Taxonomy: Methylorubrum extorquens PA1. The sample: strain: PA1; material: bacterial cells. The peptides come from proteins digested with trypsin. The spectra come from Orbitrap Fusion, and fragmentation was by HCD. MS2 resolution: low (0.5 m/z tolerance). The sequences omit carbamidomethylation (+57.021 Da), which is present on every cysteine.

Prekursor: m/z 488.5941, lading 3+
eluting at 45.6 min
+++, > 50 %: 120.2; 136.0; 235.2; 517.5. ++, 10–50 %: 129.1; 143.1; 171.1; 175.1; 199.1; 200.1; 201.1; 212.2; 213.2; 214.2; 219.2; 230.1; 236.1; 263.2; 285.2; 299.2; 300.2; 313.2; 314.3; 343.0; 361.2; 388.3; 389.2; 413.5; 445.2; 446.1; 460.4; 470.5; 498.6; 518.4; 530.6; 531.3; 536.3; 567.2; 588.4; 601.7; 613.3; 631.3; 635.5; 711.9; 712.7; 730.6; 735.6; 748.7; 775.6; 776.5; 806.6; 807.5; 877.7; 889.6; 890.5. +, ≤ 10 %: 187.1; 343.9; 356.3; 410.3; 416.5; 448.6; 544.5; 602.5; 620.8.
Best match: YVAAGINPM[+15.9949]DLKR
P(correct): 99%
Other contenders: none
Monoisotopic mass: 1462.7602 Da | Bonds covered: 7 of 12 | Measured neutral mass: 1462.760 Da
Peak assignments:
a(2): 235.2
immonium Y: 136.0
y(6) 2+: 388.3
y(4): 531.3
b(2): 263.2
y(7) 2+: 445.2
y(11) 2+: 601.7
y(6): 775.6
y(1): 175.1
y(9) 2+: 530.6
y(7): 889.6
y(6) isotope: 776.5
y(3): 416.5